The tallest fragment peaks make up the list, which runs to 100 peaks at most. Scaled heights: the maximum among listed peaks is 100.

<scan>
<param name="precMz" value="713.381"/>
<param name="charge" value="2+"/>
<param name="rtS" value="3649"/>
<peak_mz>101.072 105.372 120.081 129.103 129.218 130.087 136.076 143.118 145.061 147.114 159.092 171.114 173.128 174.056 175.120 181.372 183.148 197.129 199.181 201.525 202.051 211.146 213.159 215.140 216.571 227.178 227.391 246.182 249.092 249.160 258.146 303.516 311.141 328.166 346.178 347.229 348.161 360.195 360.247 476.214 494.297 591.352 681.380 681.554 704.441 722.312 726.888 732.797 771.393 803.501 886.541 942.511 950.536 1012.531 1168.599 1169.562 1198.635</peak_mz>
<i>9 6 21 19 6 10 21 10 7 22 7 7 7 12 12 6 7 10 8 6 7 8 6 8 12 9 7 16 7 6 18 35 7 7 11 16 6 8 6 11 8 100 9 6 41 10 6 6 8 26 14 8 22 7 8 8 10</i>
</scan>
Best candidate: SGLW[+31.9898]M[+15.9949]VLPFTVK
Conf.: strong, 90%
Alternative assignments: none found
Chemical formula: C67H104N14O18S | Theoretical neutral mass: 1424.7374 Da | Bonds covered: 10 of 11 | Source protein: SPFH domain-containing protein (KB449_07870, A0ABT6TFZ3) | Residues the ladder does not order: S1-G2
Assigned peaks: [(591.352, "y5"), (704.441, "y6"), (803.501, "y7"), (950.536, "y8"), (147.114, "y1"), (120.081, "immonium F"), (129.103, "y1-18"), (258.146, "b3"), (246.182, "y2"), (347.229, "y3"), (886.541, "y8-64"), (476.214, "b4"), (346.178, "int. PFT"), (143.118, "int. GL-28"), (722.312, "b6"), (130.087, "y1-17"), (681.380, "precursor-64^2"), (360.195, "int. M[+15.9949]VL"), (211.146, "int. LP"), (1168.599, "y9"), (494.297, "y4"), (328.166, "int. PFT-18"), (171.114, "int. GL"), (159.092, "immonium W"), (145.061, "b2"), (183.148, "int. LP-28"), (213.159, "int. VL")]

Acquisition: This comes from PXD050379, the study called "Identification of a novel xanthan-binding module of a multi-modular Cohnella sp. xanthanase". Origin (species): Cohnella sp. The sample: strain: 56 VKM B-36720; genome: JAZDQE000000000; material: culture supernatant (secretome); extract: in-gel tryptic digest. Proteolytic enzyme: trypsin. Instrument: Q Exactive HF; fragmentation: HCD.